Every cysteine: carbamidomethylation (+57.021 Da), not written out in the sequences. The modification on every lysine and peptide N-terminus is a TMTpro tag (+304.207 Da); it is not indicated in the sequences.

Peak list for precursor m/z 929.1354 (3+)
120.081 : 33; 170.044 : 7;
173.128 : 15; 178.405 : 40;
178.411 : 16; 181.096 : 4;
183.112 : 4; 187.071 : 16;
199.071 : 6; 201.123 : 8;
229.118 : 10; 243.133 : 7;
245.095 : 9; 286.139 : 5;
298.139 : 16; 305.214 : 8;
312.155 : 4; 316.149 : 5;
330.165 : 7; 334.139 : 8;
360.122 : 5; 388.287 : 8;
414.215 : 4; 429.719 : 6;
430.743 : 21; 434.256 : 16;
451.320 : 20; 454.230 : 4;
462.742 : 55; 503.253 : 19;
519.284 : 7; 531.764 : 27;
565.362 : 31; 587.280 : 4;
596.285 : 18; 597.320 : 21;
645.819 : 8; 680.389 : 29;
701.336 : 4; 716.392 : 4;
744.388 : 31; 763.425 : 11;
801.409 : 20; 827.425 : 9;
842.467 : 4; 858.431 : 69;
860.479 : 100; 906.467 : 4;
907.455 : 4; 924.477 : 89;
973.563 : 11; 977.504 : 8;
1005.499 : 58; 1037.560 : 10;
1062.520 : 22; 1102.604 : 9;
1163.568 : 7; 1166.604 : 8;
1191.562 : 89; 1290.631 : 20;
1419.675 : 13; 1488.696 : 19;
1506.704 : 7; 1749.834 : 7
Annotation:
m/z 451.320: y1
m/z 565.362: y2
m/z 680.389: y3
m/z 827.425: y4
m/z 414.215: y4(2+)
m/z 924.477: y5
m/z 462.742: y5(2+)
m/z 1037.560: y6
m/z 519.284: y6(2+)
m/z 1166.604: y7
m/z 434.256: b1
m/z 597.320: b2
m/z 744.388: b3
m/z 801.409: b4
m/z 858.431: b5
m/z 1005.499: b6
m/z 1062.520: b7
m/z 1191.562: b8
m/z 1290.631: b9
m/z 1419.675: b10
m/z 1506.704: b11
m/z 763.425: y4-64
m/z 860.479: y5-64
m/z 906.467: y5-18
m/z 907.455: y5-17
m/z 430.743: y5-64(2+)
m/z 454.230: y5-17(2+)
m/z 973.563: y6-64
m/z 1102.604: y7-64
m/z 1488.696: b11-18
m/z 716.392: a3
m/z 977.504: a6
m/z 1163.568: a8
m/z 173.128: int SI-28
m/z 183.112: int SI-18
m/z 187.071: int GE
m/z 201.123: int SI
m/z 229.118: int EV
m/z 243.133: int IE
m/z 245.095: int PM(ox)
m/z 286.139: int GEV
m/z 298.139: int VES-18
m/z 312.155: int ESI-18
m/z 316.149: int VES
m/z 330.165: int ESI
m/z 334.139: int FGE
m/z 360.122: int PM(ox)D
m/z 120.081: imm. F
m/z 305.214: whole tag
Call: EYFGGFGEVESIELPM(ox)DNK (confidence 0.99)
Protein's organism: Homo sapiens
Observed mass: 2784.384 Da

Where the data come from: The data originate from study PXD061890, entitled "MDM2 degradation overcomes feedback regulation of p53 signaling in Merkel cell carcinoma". Species sampled: Homo sapiens. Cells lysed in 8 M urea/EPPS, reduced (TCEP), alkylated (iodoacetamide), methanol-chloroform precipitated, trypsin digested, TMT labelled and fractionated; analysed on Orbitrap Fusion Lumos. Enzyme: trypsin. Instrument: Orbitrap Fusion Lumos, HCD.